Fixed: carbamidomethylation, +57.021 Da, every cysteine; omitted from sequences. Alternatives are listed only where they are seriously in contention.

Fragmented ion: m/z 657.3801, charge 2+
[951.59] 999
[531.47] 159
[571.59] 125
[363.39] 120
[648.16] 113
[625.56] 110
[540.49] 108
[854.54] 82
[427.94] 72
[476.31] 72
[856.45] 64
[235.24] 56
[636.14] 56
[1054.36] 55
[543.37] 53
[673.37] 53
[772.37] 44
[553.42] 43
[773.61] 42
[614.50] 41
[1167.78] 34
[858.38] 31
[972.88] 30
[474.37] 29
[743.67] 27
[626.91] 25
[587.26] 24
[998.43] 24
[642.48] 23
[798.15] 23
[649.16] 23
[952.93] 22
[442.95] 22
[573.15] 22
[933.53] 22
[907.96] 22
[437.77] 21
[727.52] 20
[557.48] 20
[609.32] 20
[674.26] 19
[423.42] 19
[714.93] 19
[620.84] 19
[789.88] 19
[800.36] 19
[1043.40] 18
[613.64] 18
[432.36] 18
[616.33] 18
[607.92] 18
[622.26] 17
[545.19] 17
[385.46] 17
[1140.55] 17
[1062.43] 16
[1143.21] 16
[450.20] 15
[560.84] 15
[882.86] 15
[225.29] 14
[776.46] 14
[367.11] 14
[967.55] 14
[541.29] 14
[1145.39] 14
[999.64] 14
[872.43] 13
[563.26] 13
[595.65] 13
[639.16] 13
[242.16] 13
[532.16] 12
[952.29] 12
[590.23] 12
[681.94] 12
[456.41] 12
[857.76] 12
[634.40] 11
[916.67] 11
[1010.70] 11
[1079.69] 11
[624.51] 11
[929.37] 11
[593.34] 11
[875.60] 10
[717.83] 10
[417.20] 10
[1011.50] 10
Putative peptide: AYQPPSVPTLLK [almost certain, 99%]
Calculated monoisotopic mass: 1312.7391 Da
Precursor error: +5.0 ppm
Matched intensity: 54%
Bond coverage: 7 of 11
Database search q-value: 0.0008
From protein: Laccase (M408DRAFT_330970, A0A0C2WHA0)
Position in protein: 386-397
Species: Serendipita vermifera
Measured neutral mass: 1312.746 Da
Residues the ladder does not order: A1-Y2, S6-V7, T9-L11
Fragment ions: 474.37 (y4), 571.59 (y5), 854.54 (y8), 427.94 (y8²⁺), 951.59 (y9), 235.24 (b2), 363.39 (b3), 557.48 (b5), 743.67 (b7), 1167.78 (b11), 553.42 (y5-H2O), 531.47 (y10-H2O²⁺), 540.49 (b5-NH3 or y10²⁺), 648.16 (prec-H2O²⁺)

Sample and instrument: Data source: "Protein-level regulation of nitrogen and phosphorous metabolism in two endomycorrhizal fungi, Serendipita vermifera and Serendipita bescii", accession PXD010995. The analysed material came from Serendipita vermifera MAFF 305830. Cleaved with trypsin. Expect fragment mass errors of up to 0.5 m/z.